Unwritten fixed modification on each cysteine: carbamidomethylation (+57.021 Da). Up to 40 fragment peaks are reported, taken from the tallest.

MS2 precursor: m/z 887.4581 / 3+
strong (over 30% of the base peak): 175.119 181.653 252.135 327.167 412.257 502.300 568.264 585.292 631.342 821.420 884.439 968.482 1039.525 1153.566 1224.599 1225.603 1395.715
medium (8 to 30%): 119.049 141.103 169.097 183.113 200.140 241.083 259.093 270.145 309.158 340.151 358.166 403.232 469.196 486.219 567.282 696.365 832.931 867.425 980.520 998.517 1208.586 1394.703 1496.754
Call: QVEEVLEGIPATGIANAFW[Trp->Kynurenin]EVLDR [0.90]
Modified residues: oxidation to kynurenine on W19 | Elemental formula: C119H186N30O39 | Protein match: Conserved protein (Rv0201c, O53652) | Precursor neutral mass: 2659.352 Da | Order taken from the database: Q1-E4, L6-G8, I9-T12, G13-I14, L22-D23
Ion assignments: y1 = 175.119 | y3 = 403.232 | y4 = 502.300 | y5 = 631.342 | y6 = 821.420 | y7 = 968.482 | y8 = 1039.525 | y9 = 1153.566 | y10 = 1224.599 | y12 = 1394.703 | b4 = 486.219 | b5 = 585.292 | b8 = 884.439 | b3-NH3 = 340.151 | b4-NH3 = 469.196 | b5-H2O = 567.282 | b5-NH3 = 568.264 | a2 = 200.140 | int(PA-CO) = 141.103 | int(PA) = 169.097 | int(EE-H2O) = 241.083 | int(PAT-H2O) = 252.135 | int(EE) = 259.093 | int(PAT) = 270.145 | int(PATG) = 327.167 | y10 M+1 = 1225.603

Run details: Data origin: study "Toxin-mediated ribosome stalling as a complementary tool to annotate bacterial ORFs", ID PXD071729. Taxon: Mycobacterium tuberculosis H37Rv. Cleavage enzyme: trypsin. Measurements were performed with Orbitrap Eclipse as the instrument.